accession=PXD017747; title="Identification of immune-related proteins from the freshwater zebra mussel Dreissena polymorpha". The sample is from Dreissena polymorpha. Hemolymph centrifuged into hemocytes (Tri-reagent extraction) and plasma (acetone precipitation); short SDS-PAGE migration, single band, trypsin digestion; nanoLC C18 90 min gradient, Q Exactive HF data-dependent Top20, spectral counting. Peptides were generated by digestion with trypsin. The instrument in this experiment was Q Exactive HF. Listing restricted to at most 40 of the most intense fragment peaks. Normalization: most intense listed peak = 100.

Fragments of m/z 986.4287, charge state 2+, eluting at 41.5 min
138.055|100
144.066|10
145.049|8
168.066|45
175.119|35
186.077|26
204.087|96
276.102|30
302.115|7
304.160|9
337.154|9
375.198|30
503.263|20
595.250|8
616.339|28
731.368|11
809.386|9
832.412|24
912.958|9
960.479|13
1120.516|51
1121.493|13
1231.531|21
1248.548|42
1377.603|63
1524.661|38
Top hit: ATM[Oxidation]QFEQC[Carbamidomethyl]QTDLQAER, 99%
Modified residues: oxidation on M3 and carbamidomethylation on C8
Molecular formula: C79H126N24O31S2
Calculated mass: 1970.8462 Da
Matched intensity: 57%
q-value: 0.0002
From protein: Myosin motor domain-containing protein (DPMN_026642, A0A9D4RDQ0)
Location: 1655-1670
Order not shown by the fragments: A1-Q4
Ions assigned:
ion	m/z
y1	175.119
internal-M[Oxidation]Q	276.102
b3-H2O	302.115
y2	304.160
y3	375.198
y4	503.263
b5	595.250
y5	616.339
y6	731.368
y7	832.412
y8	960.479
y9	1120.516
y10-NH3	1231.531
y10	1248.548
y11	1377.603
y12	1524.661